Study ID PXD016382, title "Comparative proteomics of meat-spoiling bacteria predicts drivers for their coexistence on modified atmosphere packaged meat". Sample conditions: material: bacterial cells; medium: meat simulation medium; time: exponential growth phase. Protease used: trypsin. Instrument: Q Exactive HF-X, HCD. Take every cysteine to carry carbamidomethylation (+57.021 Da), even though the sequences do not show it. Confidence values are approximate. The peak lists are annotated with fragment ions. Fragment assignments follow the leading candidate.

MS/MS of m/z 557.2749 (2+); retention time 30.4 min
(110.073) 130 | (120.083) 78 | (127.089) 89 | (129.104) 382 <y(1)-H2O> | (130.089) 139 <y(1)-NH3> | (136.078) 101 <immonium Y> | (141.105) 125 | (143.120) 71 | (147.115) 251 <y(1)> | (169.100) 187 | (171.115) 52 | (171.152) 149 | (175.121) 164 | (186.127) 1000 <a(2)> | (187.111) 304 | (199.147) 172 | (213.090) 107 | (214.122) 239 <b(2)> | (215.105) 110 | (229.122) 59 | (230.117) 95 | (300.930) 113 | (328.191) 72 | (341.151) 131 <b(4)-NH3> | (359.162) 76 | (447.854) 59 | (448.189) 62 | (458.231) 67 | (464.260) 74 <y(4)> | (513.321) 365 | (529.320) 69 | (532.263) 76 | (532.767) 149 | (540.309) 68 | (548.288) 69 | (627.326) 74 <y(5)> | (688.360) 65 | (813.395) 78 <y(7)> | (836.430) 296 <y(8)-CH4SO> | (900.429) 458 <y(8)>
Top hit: NVSGEYAM(+15.99)VK - very high
Mods: oxidation on M8; Chemical formula: C47H76N12O17S; Precursor mass error: +16.2 ppm; Bond coverage: 5 of 9; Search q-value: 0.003; Species: Brochothrix thermosphacta; Neutral mass: 1112.535 Da; Residues whose order the peaks leave open: N1-V2, G4-E5, A7-V9